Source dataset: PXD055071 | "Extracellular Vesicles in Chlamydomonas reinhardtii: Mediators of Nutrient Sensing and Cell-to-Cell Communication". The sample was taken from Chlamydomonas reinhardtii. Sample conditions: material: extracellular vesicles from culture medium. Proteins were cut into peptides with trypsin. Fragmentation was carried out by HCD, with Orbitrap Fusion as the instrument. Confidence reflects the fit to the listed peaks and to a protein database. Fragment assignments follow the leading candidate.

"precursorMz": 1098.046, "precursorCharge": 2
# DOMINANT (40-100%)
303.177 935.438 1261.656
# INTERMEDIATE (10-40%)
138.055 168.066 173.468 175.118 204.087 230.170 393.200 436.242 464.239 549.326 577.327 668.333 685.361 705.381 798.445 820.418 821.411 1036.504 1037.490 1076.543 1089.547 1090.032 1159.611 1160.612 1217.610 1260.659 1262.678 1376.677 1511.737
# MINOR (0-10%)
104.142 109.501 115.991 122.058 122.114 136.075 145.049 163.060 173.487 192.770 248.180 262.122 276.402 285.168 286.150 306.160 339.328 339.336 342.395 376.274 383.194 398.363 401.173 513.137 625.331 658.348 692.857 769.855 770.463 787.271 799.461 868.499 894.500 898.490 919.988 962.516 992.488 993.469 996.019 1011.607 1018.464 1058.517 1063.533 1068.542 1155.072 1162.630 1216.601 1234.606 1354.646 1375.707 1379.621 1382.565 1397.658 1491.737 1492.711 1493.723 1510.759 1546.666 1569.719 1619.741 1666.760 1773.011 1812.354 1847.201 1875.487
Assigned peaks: 175.118 (y1 +R); 303.177 (y2 +Q); 685.361 (y6); 798.445 (y7 +L); 1159.611 (y10 +PTY); 1260.659 (y11 +T); 1375.707 (y12 +D); 393.200 (b1 +(+229.16)-M(+31.99)); 464.239 (b2 +A); 577.327 (b3 +I); 705.381 (b4 +Q); 820.418 (b5 +D); 935.438 (b6 +D); 1234.606 (b9 +TPT); 1397.658 (b10 +Y); 1510.759 (b11 +L); 285.168 (y2-H2O); 286.150 (y2-NH3); 401.173 (y3-NH3); 668.333 (y6-NH3); 1018.464 (b7-H2O); 1379.621 (b10-H2O); 1492.711 (b11-H2O); 1493.723 (b11-NH3); 436.242 (a2); 549.326 (a3); 1089.547 (prec-NH3++); 383.194 (internal-PGLD); 136.075 (immonium Y); 230.170 (whole tag)
First choice: (+229.16)-M(+31.99)AIQDDTPTYLPGLDQR [90%]
Mods: a TMT 6/10/11-plex tag on the N-terminus and dioxidation on M1
Calculated monoisotopic mass: 2194.0779 Da
Matched intensity: 48%